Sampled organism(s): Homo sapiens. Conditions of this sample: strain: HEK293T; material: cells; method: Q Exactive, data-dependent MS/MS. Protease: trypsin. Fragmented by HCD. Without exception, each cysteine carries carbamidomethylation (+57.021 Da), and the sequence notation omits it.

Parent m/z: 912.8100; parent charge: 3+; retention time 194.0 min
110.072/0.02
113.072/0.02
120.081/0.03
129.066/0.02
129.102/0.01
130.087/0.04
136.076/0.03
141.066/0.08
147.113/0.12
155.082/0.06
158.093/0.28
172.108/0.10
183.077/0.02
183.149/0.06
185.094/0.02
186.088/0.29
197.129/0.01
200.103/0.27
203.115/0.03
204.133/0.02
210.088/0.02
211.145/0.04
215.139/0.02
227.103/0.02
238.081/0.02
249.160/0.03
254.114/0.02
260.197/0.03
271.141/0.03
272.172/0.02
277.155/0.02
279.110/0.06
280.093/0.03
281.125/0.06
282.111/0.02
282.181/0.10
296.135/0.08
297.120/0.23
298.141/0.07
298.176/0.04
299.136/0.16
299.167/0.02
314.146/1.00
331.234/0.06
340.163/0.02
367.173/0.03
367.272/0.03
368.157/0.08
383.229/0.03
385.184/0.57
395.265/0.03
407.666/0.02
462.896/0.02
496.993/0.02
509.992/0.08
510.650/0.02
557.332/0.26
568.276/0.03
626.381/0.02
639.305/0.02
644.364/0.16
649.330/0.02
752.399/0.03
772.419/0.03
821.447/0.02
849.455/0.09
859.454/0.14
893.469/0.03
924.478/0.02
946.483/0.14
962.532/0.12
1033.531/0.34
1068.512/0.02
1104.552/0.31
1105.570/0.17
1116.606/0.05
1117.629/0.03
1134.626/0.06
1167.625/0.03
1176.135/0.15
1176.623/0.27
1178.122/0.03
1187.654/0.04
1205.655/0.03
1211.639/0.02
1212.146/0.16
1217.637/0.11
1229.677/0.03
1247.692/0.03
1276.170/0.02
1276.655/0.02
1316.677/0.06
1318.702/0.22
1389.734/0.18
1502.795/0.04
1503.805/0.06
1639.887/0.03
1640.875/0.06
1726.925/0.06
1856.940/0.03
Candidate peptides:
1) NAQAPLALTESHLATLASSSQSPEAIK selected as M+1 (highly likely)
Formula: C117H195N33O42
Intensity explained: 72%
Source protein: Dual E2 ubiquitin-conjugating enzyme/E3 ubiquitin-protein ligase BIRC6 (BIRC6, Q9NR09)
Organism: Homo sapiens
Fragment matches:
110.072	imm. H
129.102	y1-H2O
130.087	y1-NH3
147.113	y1
158.093	a2
172.108	int. AQ-CO
183.149	int. PL-CO
185.094	int. SP
186.088	b2
197.129	int. LT-H2O
200.103	int. AQ
211.145	int. PL
215.139	int. LT
227.103	int. PE
260.197	y2
271.141	int. AQA
282.181	int. APL
296.135	b3-H2O
297.120	b3-NH3
298.141	int. PEA
314.146	b3
331.234	y3
367.173	b4-H2O
368.157	b4-NH3
385.184	b4
395.265	int. PLAL
557.332	y5
644.364	y6
649.330	b7-NH3
772.419	y7
859.454	y8
946.483	y9
1033.531	y10
1104.552	y11
1167.625	y23-NH3++
1176.135	y23++
1211.639	y24++
1212.146	y24++ isotope
1217.637	y12
1318.702	y13
1389.734	y14
1502.795	y15
1503.805	y15 isotope
1639.887	y16
1726.925	y17